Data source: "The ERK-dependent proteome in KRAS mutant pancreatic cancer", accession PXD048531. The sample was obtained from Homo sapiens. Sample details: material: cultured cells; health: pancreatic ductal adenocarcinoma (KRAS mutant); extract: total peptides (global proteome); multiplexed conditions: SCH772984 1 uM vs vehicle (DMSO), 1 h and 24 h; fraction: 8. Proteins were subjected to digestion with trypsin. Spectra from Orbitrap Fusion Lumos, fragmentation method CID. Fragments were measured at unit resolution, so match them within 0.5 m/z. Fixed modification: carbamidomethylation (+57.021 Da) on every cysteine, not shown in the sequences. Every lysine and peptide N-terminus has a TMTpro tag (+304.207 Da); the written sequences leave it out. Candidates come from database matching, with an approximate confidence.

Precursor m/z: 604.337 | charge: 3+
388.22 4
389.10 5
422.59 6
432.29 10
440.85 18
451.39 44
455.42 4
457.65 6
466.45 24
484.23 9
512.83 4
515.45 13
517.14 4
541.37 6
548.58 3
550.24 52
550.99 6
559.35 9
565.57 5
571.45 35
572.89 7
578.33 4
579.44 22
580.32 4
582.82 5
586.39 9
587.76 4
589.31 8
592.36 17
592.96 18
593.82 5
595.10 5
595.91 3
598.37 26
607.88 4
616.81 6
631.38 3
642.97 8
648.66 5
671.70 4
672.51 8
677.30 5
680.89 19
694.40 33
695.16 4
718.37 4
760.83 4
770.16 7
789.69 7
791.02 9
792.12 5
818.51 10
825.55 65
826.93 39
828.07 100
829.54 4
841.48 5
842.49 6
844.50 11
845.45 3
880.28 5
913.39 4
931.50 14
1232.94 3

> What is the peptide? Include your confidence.
  PISNQSWDQK: 0.99

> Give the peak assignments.
440.85 -> y4++ | 451.39 -> y1 | 466.45 -> b6++ | 484.23 -> y5++ | 515.45 -> b2 | 550.24 -> b7-H2O++ | 559.35 -> b7++ | 579.44 -> y2 | 580.32 -> y2 13C | 598.37 -> prec-H2O+++ | 607.88 -> b8-H2O++ | 616.81 -> b8++ | 680.89 -> b9++ | 694.40 -> y3 | 844.50 -> b5 | 845.45 -> b5 13C | 931.50 -> b6

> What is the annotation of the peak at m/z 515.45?
At m/z 515.45: b2, corresponding to the first 2 residues (PI), charge 1+.